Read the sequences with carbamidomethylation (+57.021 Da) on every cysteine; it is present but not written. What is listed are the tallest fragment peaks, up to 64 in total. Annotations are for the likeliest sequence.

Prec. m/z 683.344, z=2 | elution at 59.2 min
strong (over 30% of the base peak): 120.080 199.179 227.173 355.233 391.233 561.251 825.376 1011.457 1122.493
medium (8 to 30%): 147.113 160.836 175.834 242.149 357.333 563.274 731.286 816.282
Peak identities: 147.113 (y1 +K), 391.233 (y3 +PF), 825.376 (y7), 1011.457 (y8 +W), 227.173 (b2 +LL), 355.233 (b3 +Q), 1122.493 (y9-NH3), 561.251 (y9-H2O++), 199.179 (a2), 242.149 (internal-LQ), 120.080 (imm F)
Proposed sequence: LLQWFDGDPFK
Conf.: firm, 99%
Modified residues: none
Molecular formula: C67H92N14O17
Calculated monoisotopic mass: 1364.6765 Da
Share of listed intensity explained: 80%
Backbone bonds with an ion: 5 of 10
Taxon: Caenorhabditis elegans
Neutral mass: 1364.673 Da

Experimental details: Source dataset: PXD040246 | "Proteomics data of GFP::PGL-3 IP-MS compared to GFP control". Species: Caenorhabditis elegans. Recorded for this sample: material: embryos; treatment: heat stress (26 °C); extract: GFP-Trap immunoprecipitation. Proteins were proteolysed with trypsin. Note that the data were acquired on Orbitrap Exploris 480 with HCD fragmentation.